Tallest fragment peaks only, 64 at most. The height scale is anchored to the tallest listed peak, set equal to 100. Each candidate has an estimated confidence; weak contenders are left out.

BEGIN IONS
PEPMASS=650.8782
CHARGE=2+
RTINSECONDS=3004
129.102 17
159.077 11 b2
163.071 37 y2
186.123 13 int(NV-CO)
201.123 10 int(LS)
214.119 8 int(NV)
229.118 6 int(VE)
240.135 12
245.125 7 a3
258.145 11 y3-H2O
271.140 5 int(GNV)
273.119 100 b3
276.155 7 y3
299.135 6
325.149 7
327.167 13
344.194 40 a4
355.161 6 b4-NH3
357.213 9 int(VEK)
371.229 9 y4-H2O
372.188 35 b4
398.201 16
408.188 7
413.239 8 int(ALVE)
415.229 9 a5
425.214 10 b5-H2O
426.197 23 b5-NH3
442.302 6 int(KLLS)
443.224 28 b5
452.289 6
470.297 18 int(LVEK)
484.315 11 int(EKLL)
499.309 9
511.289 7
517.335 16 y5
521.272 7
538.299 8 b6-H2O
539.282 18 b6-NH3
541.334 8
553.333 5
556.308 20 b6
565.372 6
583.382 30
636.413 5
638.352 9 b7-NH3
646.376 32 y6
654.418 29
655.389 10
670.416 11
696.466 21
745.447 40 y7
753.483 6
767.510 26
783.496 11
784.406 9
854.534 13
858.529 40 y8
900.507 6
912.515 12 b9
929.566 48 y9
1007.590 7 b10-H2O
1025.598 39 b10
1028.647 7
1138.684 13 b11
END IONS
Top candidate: TGNVALVEKLLSG
Confidence in the match: 99%
Other candidates: nothing close
Modifications: none
Calculated monoisotopic mass: 1299.7398 Da
Share of listed intensity explained: 70%
Observed mass: 1299.742 Da
Cleavage: one end was not made by the enzyme
Order not shown by the fragments: T1-G2, S12-G13

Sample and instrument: Sample conditions: run type: standard; material: synthetic tryptic peptide pool. Spectra from Orbitrap Fusion ETD, fragmentation method HCD. Material: synthetic peptides.